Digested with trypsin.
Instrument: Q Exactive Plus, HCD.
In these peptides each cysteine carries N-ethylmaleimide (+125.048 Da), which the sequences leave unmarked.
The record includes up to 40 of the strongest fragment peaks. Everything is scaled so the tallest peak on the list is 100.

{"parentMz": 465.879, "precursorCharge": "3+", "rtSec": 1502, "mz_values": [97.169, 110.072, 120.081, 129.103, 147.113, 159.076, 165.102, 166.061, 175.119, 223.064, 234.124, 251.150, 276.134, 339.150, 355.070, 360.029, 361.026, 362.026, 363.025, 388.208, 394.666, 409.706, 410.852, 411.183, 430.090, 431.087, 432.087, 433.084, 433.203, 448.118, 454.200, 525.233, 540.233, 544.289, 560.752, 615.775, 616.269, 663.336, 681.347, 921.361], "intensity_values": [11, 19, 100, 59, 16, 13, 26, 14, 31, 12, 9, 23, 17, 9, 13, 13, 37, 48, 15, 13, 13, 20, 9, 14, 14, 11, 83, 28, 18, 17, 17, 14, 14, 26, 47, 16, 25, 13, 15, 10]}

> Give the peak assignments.
175.119 -> y1+ +R | 540.233 -> y3+ +CH | 339.150 -> y4++ +H | 921.361 -> y6+ +DE | 525.233 -> y7++ +K | 560.752 -> y8++ +A | 276.134 -> b2+ +FQ | 394.666 -> y5-H2O++ | 615.775 -> y9-H2O++ | 616.269 -> y9-NH3++ | 110.072 -> imm H | 120.081 -> imm F

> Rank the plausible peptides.
FQAKDEHCHR (confident, 99%)

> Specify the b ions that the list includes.
b2.

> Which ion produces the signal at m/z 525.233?
The identity of the m/z 525.233 peak is y7++: the last 7 residues (KDEHCHR), charge 2+.

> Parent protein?
Transport and Golgi organization protein 1 (Tango1, Q9VMA7), residues 766 to 775.

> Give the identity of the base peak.
Peak at m/z 120.081, assigned imm F: the immonium ion of phenylalanine.